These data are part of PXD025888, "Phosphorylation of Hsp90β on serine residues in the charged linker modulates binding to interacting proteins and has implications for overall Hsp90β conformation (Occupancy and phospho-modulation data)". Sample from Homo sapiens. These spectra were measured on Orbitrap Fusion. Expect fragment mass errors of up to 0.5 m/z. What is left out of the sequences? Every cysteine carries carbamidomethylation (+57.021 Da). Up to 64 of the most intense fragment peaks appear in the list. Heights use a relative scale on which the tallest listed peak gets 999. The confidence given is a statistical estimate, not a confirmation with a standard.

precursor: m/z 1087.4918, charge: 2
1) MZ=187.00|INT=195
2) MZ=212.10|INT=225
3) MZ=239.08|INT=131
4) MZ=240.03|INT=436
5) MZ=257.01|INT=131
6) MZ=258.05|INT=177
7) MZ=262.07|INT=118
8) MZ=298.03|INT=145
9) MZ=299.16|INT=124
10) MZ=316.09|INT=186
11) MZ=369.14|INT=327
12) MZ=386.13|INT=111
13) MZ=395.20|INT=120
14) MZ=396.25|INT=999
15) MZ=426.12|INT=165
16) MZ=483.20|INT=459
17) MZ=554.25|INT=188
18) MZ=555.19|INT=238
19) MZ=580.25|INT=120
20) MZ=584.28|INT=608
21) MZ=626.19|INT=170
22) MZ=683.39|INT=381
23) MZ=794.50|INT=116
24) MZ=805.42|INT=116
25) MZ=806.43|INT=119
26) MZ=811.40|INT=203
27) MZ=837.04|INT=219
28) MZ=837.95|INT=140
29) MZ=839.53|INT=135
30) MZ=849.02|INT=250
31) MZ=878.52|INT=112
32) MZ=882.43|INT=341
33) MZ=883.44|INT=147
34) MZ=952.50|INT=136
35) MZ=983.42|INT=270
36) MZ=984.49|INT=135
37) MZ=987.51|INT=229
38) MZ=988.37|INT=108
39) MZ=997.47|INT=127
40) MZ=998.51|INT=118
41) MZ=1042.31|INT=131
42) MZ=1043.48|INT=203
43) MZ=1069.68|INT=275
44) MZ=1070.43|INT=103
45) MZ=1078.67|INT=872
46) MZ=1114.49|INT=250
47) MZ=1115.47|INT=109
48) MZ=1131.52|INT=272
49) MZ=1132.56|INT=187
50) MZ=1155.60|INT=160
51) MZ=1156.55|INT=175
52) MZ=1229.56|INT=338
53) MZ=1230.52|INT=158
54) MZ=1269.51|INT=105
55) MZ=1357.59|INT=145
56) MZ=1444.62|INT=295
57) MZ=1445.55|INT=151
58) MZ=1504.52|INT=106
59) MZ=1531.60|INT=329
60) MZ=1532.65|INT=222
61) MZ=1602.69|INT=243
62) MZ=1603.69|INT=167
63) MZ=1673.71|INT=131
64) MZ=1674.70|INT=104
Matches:
1. QQEGEASSQDMTAQVTSPSGK[+8.0142] 99%
Mods: a heavy SILAC label on K21 | Error: +0.3 ppm | Intensity explained: 67% | Bonds covered: 17 of 20 | Taxon: Homo sapiens | Observed mass: 2172.969 Da | Order taken from the database: G4-E5, G20-K21
Fragment ions:
- 212.10: y2+
- 239.08: b2-H2O+
- 240.03: b2-NH3+
- 257.01: b2+
- 299.16: y3+
- 369.14: b3-NH3+
- 386.13: b3+
- 396.25: y4+
- 426.12: b4-NH3+
- 483.20: y5+
- 554.25: b5-H2O+
- 555.19: b5-NH3+
- 584.28: y6+
- 626.19: b6-NH3+
- 683.39: y7+
- 811.40: y8+
- 882.43: y9+
- 883.44: y9+ M+1
- 983.42: y10+
- 984.49: y10+ M+1
- 1042.31: b10-H2O+
- 1078.67: parent-H2O++
- 1114.49: y11+
- 1115.47: y11+ M+1
- 1229.56: y12+
- 1230.52: y12+ M+1
- 1357.59: y13+
- 1444.62: y14+
- 1445.55: y14+ M+1
- 1531.60: y15+
- 1532.65: y15+ M+1
- 1602.69: y16+
- 1603.69: y16+ M+1
- 1673.71: b16-H2O+
- 1674.70: b16-H2O+ M+1